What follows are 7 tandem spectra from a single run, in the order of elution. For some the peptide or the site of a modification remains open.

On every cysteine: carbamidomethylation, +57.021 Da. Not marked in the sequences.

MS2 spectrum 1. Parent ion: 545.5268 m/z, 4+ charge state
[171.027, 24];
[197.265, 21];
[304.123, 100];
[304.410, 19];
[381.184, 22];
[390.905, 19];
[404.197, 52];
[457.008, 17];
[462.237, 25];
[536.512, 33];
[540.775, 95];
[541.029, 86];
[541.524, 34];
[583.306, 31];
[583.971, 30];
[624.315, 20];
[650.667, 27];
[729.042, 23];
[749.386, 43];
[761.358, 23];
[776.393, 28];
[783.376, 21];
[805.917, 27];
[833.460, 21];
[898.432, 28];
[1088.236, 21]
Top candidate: ETAEHILHVHIHDKNPCK at M+1 90%
Molecular formula: C94H148N30O28S; Explained intensity: 51%
Peak annotations:
[171.027, 24] "unassigned";
[197.265, 21] "unassigned";
[304.123, 100] "unassigned";
[304.410, 19] "unassigned";
[381.184, 22] "y6++";
[390.905, 19] "unassigned";
[404.197, 52] "y3";
[457.008, 17] "unassigned";
[462.237, 25] "y11+++";
[536.512, 33] "unassigned";
[540.775, 95] "parent-H2O++++";
[541.029, 86] "parent-NH3++++";
[541.524, 34] "unassigned";
[583.306, 31] "y14+++";
[583.971, 30] "unassigned";
[624.315, 20] "y10++";
[650.667, 27] "unassigned";
[729.042, 23] "unassigned";
[749.386, 43] "y12++";
[761.358, 23] "y6";
[776.393, 28] "b7-H2O";
[783.376, 21] "unassigned";
[805.917, 27] "unassigned";
[833.460, 21] "unassigned";
[898.432, 28] "y7";
[1088.236, 21] "unassigned"

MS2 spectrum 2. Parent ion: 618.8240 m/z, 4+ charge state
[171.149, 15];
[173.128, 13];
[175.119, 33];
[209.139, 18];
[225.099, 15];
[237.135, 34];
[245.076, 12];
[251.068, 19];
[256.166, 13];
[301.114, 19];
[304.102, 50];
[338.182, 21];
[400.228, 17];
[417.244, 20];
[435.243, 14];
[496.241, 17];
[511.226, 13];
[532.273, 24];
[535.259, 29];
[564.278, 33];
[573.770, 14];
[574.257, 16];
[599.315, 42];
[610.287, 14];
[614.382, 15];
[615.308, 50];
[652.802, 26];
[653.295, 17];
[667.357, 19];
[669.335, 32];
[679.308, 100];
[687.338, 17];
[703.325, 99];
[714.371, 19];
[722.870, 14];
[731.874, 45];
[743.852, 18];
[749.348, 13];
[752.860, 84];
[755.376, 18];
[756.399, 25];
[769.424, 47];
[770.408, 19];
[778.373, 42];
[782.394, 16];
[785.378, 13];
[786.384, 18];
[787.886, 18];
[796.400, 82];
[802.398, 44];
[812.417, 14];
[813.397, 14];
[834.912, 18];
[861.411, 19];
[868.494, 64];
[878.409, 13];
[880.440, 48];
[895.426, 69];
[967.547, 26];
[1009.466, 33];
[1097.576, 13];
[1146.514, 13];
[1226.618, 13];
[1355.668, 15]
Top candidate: AKN[+0.9840]GQVIGVVVTASHNPEHDNGVK at M+1 85% or AKNGQ[+0.9840]VIGVVVTASHNPEHDNGVK at M+1 5%
Molecular formula: C105H171N33O36; Explained intensity: 45%
Peak annotations (top candidate):
[171.149, 15] "unassigned";
[173.128, 13] "unassigned";
[175.119, 33] "unassigned";
[209.139, 18] "unassigned";
[225.099, 15] "SH internal";
[237.135, 34] "unassigned";
[245.076, 12] "unassigned";
[251.068, 19] "unassigned";
[256.166, 13] "GVV internal";
[301.114, 19] "N[+0.9840]GQ internal";
[304.102, 50] "unassigned";
[338.182, 21] "unassigned";
[400.228, 17] "unassigned";
[417.244, 20] "y4";
[435.243, 14] "unassigned";
[496.241, 17] "y9-H2O++";
[511.226, 13] "unassigned";
[532.273, 24] "y5";
[535.259, 29] "y15+++";
[564.278, 33] "unassigned";
[573.770, 14] "y10++";
[574.257, 16] "unassigned";
[599.315, 42] "b6";
[610.287, 14] "unassigned";
[614.382, 15] "unassigned";
[615.308, 50] "unassigned";
[652.802, 26] "y12++";
[653.295, 17] "unassigned";
[667.357, 19] "unassigned";
[669.335, 32] "y6";
[679.308, 100] "unassigned";
[687.338, 17] "unassigned";
[703.325, 99] "y13++";
[714.371, 19] "unassigned";
[722.870, 14] "unassigned";
[731.874, 45] "unassigned";
[743.852, 18] "y14-H2O++";
[749.348, 13] "unassigned";
[752.860, 84] "y14++";
[755.376, 18] "unassigned";
[756.399, 25] "unassigned";
[769.424, 47] "b8";
[770.408, 19] "unassigned";
[778.373, 42] "unassigned";
[782.394, 16] "unassigned";
[785.378, 13] "unassigned";
[786.384, 18] "unassigned";
[787.886, 18] "unassigned";
[796.400, 82] "unassigned";
[802.398, 44] "y15++";
[812.417, 14] "unassigned";
[813.397, 14] "unassigned";
[834.912, 18] "unassigned";
[861.411, 19] "unassigned";
[868.494, 64] "b9";
[878.409, 13] "y8-NH3";
[880.440, 48] "y17++";
[895.426, 69] "y8";
[967.547, 26] "b10";
[1009.466, 33] "y9";
[1097.576, 13] "unassigned";
[1146.514, 13] "y10";
[1226.618, 13] "unassigned";
[1355.668, 15] "unassigned"

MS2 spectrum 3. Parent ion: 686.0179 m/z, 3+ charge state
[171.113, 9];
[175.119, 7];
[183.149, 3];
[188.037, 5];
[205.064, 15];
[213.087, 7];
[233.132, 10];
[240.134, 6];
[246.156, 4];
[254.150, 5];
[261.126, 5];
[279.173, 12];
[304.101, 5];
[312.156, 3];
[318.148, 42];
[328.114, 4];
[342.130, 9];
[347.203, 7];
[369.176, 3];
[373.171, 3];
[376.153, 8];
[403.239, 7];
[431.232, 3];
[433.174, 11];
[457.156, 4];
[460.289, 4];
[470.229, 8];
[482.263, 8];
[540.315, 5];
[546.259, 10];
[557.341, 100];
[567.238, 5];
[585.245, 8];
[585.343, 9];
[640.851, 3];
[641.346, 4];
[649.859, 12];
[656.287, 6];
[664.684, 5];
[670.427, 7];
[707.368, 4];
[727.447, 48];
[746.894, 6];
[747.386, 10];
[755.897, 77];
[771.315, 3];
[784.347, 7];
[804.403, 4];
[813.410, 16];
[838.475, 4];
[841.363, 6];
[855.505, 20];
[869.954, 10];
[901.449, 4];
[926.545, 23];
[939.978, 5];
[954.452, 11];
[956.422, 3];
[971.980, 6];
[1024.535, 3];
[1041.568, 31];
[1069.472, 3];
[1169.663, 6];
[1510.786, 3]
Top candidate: LGMIDPEEKDAEGLPLTAR at M+1 90%
Molecular formula: C88H147N23O31S; Explained intensity: 33%
Peak annotations:
[171.113, 9] "b2";
[175.119, 7] "y1";
[183.149, 3] "unassigned";
[188.037, 5] "unassigned";
[205.064, 15] "unassigned";
[213.087, 7] "unassigned";
[233.132, 10] "unassigned";
[240.134, 6] "unassigned";
[246.156, 4] "y2";
[254.150, 5] "unassigned";
[261.126, 5] "unassigned";
[279.173, 12] "y5++";
[304.101, 5] "unassigned";
[312.156, 3] "unassigned";
[318.148, 42] "unassigned";
[328.114, 4] "unassigned";
[342.130, 9] "DPE internal";
[347.203, 7] "y3";
[369.176, 3] "unassigned";
[373.171, 3] "EKD internal";
[376.153, 8] "unassigned";
[403.239, 7] "unassigned";
[431.232, 3] "unassigned";
[433.174, 11] "unassigned";
[457.156, 4] "unassigned";
[460.289, 4] "y4";
[470.229, 8] "unassigned";
[482.263, 8] "unassigned";
[540.315, 5] "y5-NH3";
[546.259, 10] "unassigned";
[557.341, 100] "y5";
[567.238, 5] "unassigned";
[585.245, 8] "unassigned";
[585.343, 9] "unassigned";
[640.851, 3] "unassigned";
[641.346, 4] "y12-H2O++";
[649.859, 12] "unassigned";
[656.287, 6] "b12-NH3++";
[664.684, 5] "unassigned";
[670.427, 7] "y6";
[707.368, 4] "unassigned";
[727.447, 48] "y7";
[746.894, 6] "unassigned";
[747.386, 10] "unassigned";
[755.897, 77] "unassigned";
[771.315, 3] "unassigned";
[784.347, 7] "unassigned";
[804.403, 4] "unassigned";
[813.410, 16] "unassigned";
[838.475, 4] "y8-H2O";
[841.363, 6] "unassigned";
[855.505, 20] "unassigned";
[869.954, 10] "unassigned";
[901.449, 4] "unassigned";
[926.545, 23] "unassigned";
[939.978, 5] "unassigned";
[954.452, 11] "unassigned";
[956.422, 3] "unassigned";
[971.980, 6] "unassigned";
[1024.535, 3] "y10-H2O";
[1041.568, 31] "unassigned";
[1069.472, 3] "unassigned";
[1169.663, 6] "unassigned";
[1510.786, 3] "unassigned"

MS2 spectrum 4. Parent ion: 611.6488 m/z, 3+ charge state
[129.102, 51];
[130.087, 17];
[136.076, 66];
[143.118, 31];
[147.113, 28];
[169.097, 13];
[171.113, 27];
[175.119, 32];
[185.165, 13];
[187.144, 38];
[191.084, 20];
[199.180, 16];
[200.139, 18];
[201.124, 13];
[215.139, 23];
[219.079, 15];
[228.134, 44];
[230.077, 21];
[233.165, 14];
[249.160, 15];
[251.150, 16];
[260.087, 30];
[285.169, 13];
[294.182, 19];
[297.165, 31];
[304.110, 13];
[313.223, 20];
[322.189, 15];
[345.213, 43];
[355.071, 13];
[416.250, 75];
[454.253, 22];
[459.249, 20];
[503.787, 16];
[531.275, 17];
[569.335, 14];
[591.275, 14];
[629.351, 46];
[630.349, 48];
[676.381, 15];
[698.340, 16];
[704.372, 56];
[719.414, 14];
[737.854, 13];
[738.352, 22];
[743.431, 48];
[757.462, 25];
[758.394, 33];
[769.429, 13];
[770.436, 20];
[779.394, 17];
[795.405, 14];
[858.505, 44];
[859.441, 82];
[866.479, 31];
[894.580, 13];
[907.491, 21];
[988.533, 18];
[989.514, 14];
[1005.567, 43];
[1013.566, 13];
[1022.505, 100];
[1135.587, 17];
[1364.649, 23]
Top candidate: IGGIQNN[+0.9840]IYTEGLHFR 50% or IGGIQN[+0.9840]NIYTEGLHFR 35% or IGGIQ[+0.9840]NNIYTEGLHFR 10%
Localization is not certain.
Peak annotations (top candidate):
[129.102, 51] "unassigned";
[130.087, 17] "unassigned";
[136.076, 66] "imm Y";
[143.118, 31] "a2";
[147.113, 28] "unassigned";
[169.097, 13] "unassigned";
[171.113, 27] "b2";
[175.119, 32] "y1";
[185.165, 13] "unassigned";
[187.144, 38] "unassigned";
[191.084, 20] "unassigned";
[199.180, 16] "unassigned";
[200.139, 18] "a3";
[201.124, 13] "unassigned";
[215.139, 23] "unassigned";
[219.079, 15] "unassigned";
[228.134, 44] "b3";
[230.077, 21] "unassigned";
[233.165, 14] "unassigned";
[249.160, 15] "unassigned";
[251.150, 16] "unassigned";
[260.087, 30] "unassigned";
[285.169, 13] "unassigned";
[294.182, 19] "unassigned";
[297.165, 31] "unassigned";
[304.110, 13] "unassigned";
[313.223, 20] "unassigned";
[322.189, 15] "y2";
[345.213, 43] "unassigned";
[355.071, 13] "unassigned";
[416.250, 75] "unassigned";
[454.253, 22] "unassigned";
[459.249, 20] "y3";
[503.787, 16] "unassigned";
[531.275, 17] "unassigned";
[569.335, 14] "unassigned";
[591.275, 14] "unassigned";
[629.351, 46] "y5";
[630.349, 48] "unassigned";
[676.381, 15] "unassigned";
[698.340, 16] "b7";
[704.372, 56] "unassigned";
[719.414, 14] "unassigned";
[737.854, 13] "y12-H2O++";
[738.352, 22] "y12-NH3++";
[743.431, 48] "unassigned";
[757.462, 25] "unassigned";
[758.394, 33] "y6";
[769.429, 13] "unassigned";
[770.436, 20] "unassigned";
[779.394, 17] "unassigned";
[795.405, 14] "unassigned";
[858.505, 44] "unassigned";
[859.441, 82] "y7";
[866.479, 31] "unassigned";
[894.580, 13] "unassigned";
[907.491, 21] "unassigned";
[988.533, 18] "unassigned";
[989.514, 14] "unassigned";
[1005.567, 43] "unassigned";
[1013.566, 13] "unassigned";
[1022.505, 100] "y8";
[1135.587, 17] "y9";
[1364.649, 23] "y11"

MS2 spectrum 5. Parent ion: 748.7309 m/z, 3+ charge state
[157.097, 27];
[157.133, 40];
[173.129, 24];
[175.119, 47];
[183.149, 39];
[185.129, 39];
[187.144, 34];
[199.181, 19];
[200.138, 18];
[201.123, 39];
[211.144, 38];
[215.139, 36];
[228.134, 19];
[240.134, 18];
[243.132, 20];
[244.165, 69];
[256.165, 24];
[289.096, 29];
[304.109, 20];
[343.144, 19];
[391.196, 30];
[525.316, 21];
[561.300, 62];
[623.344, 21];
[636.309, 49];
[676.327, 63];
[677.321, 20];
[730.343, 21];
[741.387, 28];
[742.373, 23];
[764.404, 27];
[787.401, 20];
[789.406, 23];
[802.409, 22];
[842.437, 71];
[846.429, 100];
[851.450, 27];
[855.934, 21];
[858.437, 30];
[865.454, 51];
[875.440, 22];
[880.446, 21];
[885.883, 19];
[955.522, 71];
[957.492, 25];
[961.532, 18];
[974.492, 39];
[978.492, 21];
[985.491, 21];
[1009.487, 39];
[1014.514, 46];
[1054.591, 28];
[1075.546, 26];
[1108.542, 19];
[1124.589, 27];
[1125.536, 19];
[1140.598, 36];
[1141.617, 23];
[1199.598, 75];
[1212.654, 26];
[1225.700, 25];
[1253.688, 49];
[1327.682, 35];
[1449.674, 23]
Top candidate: LSCQVTLLDGTVLTTDHLQK at M+2 90%
Molecular formula: C96H164N26O33S; Explained intensity: 18%
Peak annotations:
[157.097, 27] "unassigned";
[157.133, 40] "unassigned";
[173.129, 24] "a2";
[175.119, 47] "unassigned";
[183.149, 39] "unassigned";
[185.129, 39] "unassigned";
[187.144, 34] "unassigned";
[199.181, 19] "unassigned";
[200.138, 18] "unassigned";
[201.123, 39] "b2";
[211.144, 38] "unassigned";
[215.139, 36] "unassigned";
[228.134, 19] "unassigned";
[240.134, 18] "unassigned";
[243.132, 20] "unassigned";
[244.165, 69] "unassigned";
[256.165, 24] "unassigned";
[289.096, 29] "unassigned";
[304.109, 20] "unassigned";
[343.144, 19] "b3-H2O";
[391.196, 30] "unassigned";
[525.316, 21] "y4";
[561.300, 62] "unassigned";
[623.344, 21] "unassigned";
[636.309, 49] "unassigned";
[676.327, 63] "unassigned";
[677.321, 20] "unassigned";
[730.343, 21] "unassigned";
[741.387, 28] "y6";
[742.373, 23] "unassigned";
[764.404, 27] "unassigned";
[787.401, 20] "unassigned";
[789.406, 23] "unassigned";
[802.409, 22] "b7";
[842.437, 71] "y7";
[846.429, 100] "unassigned";
[851.450, 27] "unassigned";
[855.934, 21] "unassigned";
[858.437, 30] "unassigned";
[865.454, 51] "unassigned";
[875.440, 22] "unassigned";
[880.446, 21] "unassigned";
[885.883, 19] "unassigned";
[955.522, 71] "y8";
[957.492, 25] "unassigned";
[961.532, 18] "unassigned";
[974.492, 39] "unassigned";
[978.492, 21] "unassigned";
[985.491, 21] "unassigned";
[1009.487, 39] "unassigned";
[1014.514, 46] "unassigned";
[1054.591, 28] "y9";
[1075.546, 26] "unassigned";
[1108.542, 19] "unassigned";
[1124.589, 27] "unassigned";
[1125.536, 19] "unassigned";
[1140.598, 36] "unassigned";
[1141.617, 23] "unassigned";
[1199.598, 75] "unassigned";
[1212.654, 26] "y11";
[1225.700, 25] "unassigned";
[1253.688, 49] "unassigned";
[1327.682, 35] "y12";
[1449.674, 23] "unassigned"

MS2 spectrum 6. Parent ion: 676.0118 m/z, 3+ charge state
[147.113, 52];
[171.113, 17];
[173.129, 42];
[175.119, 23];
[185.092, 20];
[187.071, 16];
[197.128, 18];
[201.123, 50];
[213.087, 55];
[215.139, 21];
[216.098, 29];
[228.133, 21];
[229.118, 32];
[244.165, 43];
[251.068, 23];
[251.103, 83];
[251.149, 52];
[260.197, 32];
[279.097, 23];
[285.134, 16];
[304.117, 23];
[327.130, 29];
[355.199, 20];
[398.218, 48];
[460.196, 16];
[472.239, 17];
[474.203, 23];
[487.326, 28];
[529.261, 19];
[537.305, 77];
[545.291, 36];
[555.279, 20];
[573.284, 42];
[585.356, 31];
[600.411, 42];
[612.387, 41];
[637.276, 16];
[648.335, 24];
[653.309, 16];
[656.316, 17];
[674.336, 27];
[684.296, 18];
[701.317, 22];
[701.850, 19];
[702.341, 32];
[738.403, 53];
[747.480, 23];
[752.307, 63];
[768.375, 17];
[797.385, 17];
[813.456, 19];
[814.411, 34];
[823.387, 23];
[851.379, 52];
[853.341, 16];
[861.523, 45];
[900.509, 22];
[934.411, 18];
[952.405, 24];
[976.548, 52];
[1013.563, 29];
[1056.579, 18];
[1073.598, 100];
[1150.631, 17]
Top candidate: DYTKEDVTPN[+0.9840]NFLNILK at M+1 85% or DYTKEDVTPNN[+0.9840]FLNILK at M+1 5%
Molecular formula: C91H141N21O31; Explained intensity: 42%
Peak annotations (top candidate):
[147.113, 52] "y1";
[171.113, 17] "unassigned";
[173.129, 42] "unassigned";
[175.119, 23] "unassigned";
[185.092, 20] "unassigned";
[187.071, 16] "unassigned";
[197.128, 18] "unassigned";
[201.123, 50] "unassigned";
[213.087, 55] "unassigned";
[215.139, 21] "unassigned";
[216.098, 29] "unassigned";
[228.133, 21] "unassigned";
[229.118, 32] "unassigned";
[244.165, 43] "y4++";
[251.068, 23] "unassigned";
[251.103, 83] "a2";
[251.149, 52] "unassigned";
[260.197, 32] "y2";
[279.097, 23] "b2";
[285.134, 16] "unassigned";
[304.117, 23] "unassigned";
[327.130, 29] "PN[+0.9840]N internal";
[355.199, 20] "unassigned";
[398.218, 48] "unassigned";
[460.196, 16] "unassigned";
[472.239, 17] "KEDV internal";
[474.203, 23] "unassigned";
[487.326, 28] "y4";
[529.261, 19] "unassigned";
[537.305, 77] "y9++";
[545.291, 36] "unassigned";
[555.279, 20] "unassigned";
[573.284, 42] "unassigned";
[585.356, 31] "unassigned";
[600.411, 42] "y5";
[612.387, 41] "unassigned";
[637.276, 16] "b5";
[648.335, 24] "unassigned";
[653.309, 16] "unassigned";
[656.316, 17] "unassigned";
[674.336, 27] "unassigned";
[684.296, 18] "unassigned";
[701.317, 22] "unassigned";
[701.850, 19] "unassigned";
[702.341, 32] "unassigned";
[738.403, 53] "unassigned";
[747.480, 23] "y6";
[752.307, 63] "b6";
[768.375, 17] "unassigned";
[797.385, 17] "unassigned";
[813.456, 19] "unassigned";
[814.411, 34] "unassigned";
[823.387, 23] "a7";
[851.379, 52] "b7";
[853.341, 16] "unassigned";
[861.523, 45] "y7";
[900.509, 22] "unassigned";
[934.411, 18] "b8-H2O";
[952.405, 24] "unassigned";
[976.548, 52] "y8";
[1013.563, 29] "unassigned";
[1056.579, 18] "y9-NH3";
[1073.598, 100] "y9";
[1150.631, 17] "unassigned"

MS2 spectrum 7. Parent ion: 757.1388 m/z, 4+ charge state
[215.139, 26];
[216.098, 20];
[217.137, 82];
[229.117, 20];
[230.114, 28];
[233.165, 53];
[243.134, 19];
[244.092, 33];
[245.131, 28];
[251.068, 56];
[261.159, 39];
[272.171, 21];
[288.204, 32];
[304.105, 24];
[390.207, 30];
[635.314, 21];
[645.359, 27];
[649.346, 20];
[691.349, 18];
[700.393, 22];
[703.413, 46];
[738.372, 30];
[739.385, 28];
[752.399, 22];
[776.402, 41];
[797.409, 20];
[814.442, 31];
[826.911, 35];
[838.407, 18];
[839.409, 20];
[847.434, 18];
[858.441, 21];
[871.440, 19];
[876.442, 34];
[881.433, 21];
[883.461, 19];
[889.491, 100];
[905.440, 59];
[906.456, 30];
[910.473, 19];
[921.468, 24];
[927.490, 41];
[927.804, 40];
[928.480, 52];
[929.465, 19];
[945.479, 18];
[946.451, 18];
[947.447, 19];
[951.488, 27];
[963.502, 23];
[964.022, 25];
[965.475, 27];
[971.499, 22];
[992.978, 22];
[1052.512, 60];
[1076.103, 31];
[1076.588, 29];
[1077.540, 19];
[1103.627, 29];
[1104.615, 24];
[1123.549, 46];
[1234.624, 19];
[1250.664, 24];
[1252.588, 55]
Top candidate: LMNEADEAPKPVQHTLM[+15.9949]TIWSILQSR at M+1 75% or LMNEADEAPKPVQ[+0.9840]HTLM[+15.9949]TIWSILQSR 5%
Either deamidation, or the instrument picked a heavier isotope.
Peak annotations (top candidate):
[215.139, 26] "unassigned";
[216.098, 20] "unassigned";
[217.137, 82] "a2";
[229.117, 20] "unassigned";
[230.114, 28] "unassigned";
[233.165, 53] "unassigned";
[243.134, 19] "unassigned";
[244.092, 33] "unassigned";
[245.131, 28] "b2";
[251.068, 56] "unassigned";
[261.159, 39] "unassigned";
[272.171, 21] "unassigned";
[288.204, 32] "unassigned";
[304.105, 24] "unassigned";
[390.207, 30] "y3";
[635.314, 21] "unassigned";
[645.359, 27] "unassigned";
[649.346, 20] "unassigned";
[691.349, 18] "unassigned";
[700.393, 22] "unassigned";
[703.413, 46] "y6";
[738.372, 30] "unassigned";
[739.385, 28] "unassigned";
[752.399, 22] "parent-H2O++++";
[776.402, 41] "unassigned";
[797.409, 20] "unassigned";
[814.442, 31] "unassigned";
[826.911, 35] "unassigned";
[838.407, 18] "unassigned";
[839.409, 20] "unassigned";
[847.434, 18] "unassigned";
[858.441, 21] "unassigned";
[871.440, 19] "unassigned";
[876.442, 34] "unassigned";
[881.433, 21] "unassigned";
[883.461, 19] "unassigned";
[889.491, 100] "y7";
[905.440, 59] "unassigned";
[906.456, 30] "unassigned";
[910.473, 19] "unassigned";
[921.468, 24] "unassigned";
[927.490, 41] "y24+++";
[927.804, 40] "unassigned";
[928.480, 52] "unassigned";
[929.465, 19] "unassigned";
[945.479, 18] "unassigned";
[946.451, 18] "unassigned";
[947.447, 19] "unassigned";
[951.488, 27] "unassigned";
[963.502, 23] "y16++";
[964.022, 25] "unassigned";
[965.475, 27] "unassigned";
[971.499, 22] "unassigned";
[992.978, 22] "unassigned";
[1052.512, 60] "unassigned";
[1076.103, 31] "y18++";
[1076.588, 29] "unassigned";
[1077.540, 19] "unassigned";
[1103.627, 29] "y9";
[1104.615, 24] "unassigned";
[1123.549, 46] "unassigned";
[1234.624, 19] "unassigned";
[1250.664, 24] "y10";
[1252.588, 55] "unassigned"

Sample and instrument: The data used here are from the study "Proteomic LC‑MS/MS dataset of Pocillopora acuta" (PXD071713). This one is from Pocillopora acuta. The protease used was trypsin. How were the spectra acquired? On Q Exactive HF, using HCD.